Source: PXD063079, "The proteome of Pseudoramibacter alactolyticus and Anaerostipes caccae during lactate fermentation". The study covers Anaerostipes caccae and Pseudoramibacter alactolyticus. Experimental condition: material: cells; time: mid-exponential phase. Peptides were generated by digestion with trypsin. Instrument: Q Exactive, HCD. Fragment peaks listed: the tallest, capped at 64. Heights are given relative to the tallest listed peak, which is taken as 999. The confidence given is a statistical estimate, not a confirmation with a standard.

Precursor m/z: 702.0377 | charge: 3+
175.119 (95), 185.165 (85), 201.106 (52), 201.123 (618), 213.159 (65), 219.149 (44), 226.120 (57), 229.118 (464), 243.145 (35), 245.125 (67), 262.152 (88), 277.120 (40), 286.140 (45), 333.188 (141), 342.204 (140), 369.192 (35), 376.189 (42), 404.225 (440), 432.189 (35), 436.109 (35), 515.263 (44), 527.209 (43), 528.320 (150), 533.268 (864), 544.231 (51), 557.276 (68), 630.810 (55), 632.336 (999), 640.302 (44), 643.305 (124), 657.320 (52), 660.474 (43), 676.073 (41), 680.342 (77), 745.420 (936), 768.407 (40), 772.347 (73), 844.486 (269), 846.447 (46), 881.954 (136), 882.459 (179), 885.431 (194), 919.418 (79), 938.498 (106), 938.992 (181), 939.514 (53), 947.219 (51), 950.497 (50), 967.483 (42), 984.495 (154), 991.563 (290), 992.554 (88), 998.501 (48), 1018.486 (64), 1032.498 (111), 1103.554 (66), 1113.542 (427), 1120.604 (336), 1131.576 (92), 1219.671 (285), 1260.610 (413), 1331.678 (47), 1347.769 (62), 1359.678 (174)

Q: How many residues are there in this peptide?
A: Residue count: 19.

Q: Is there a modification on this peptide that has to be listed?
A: Negative.

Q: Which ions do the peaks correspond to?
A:
175.119 y1
262.152 y2
333.188 y3
404.225 y4
533.268 y5
632.336 y6
745.420 y7
844.486 y8
991.563 y9
1120.604 y10
1219.671 y11
1347.769 y12
881.954 y16 2+
938.498 y17 2+
229.118 b2
342.204 b3
885.431 b8
984.495 b9
1113.542 b10
557.276 b10 2+
1260.610 b11
630.810 b11 2+
1359.678 b12
680.342 b12 2+
245.125 y2-NH3
515.263 y5-H2O
967.483 b9-NH3
201.123 a2
1331.678 a12
185.165 internal VL-CO
213.159 internal VL
243.145 internal NK
277.120 internal EF
286.140 internal LGD
376.189 internal VEF
882.459 y16 2+ iso1
938.992 y17 2+ iso1

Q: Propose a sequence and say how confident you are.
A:
1. DLLGDENKVEFVLVEAASR: firm